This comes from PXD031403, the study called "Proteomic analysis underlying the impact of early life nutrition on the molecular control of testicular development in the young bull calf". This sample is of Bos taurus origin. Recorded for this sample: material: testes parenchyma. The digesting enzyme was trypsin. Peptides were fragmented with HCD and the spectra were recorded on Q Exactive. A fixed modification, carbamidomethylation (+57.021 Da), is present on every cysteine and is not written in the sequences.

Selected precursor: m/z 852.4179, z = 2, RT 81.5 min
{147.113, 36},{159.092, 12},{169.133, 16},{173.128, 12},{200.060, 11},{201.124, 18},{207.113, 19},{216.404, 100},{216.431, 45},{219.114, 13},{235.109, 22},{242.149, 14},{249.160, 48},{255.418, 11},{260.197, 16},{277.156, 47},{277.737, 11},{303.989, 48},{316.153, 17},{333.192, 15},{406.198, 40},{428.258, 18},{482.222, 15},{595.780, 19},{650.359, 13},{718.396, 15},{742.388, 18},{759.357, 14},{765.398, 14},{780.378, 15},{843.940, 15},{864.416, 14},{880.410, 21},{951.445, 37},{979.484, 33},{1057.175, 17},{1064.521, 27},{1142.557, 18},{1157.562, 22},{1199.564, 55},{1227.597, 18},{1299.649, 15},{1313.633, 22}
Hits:
- YLEVGYVDDTQFVR (prob. 99%)
PTMs: none; Elemental formula: C78H114N18O25; Monoisotopic mass: 1702.8203 Da; Matched intensity: 28%; Bonds covered: 8 of 13; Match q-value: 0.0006
Ion assignments: 249.160 = a2, 277.156 = b2, 406.198 = b3, 650.359 = y5, 765.398 = y6, 880.410 = y7, 979.484 = y8, 1142.557 = y9, 1199.564 = y10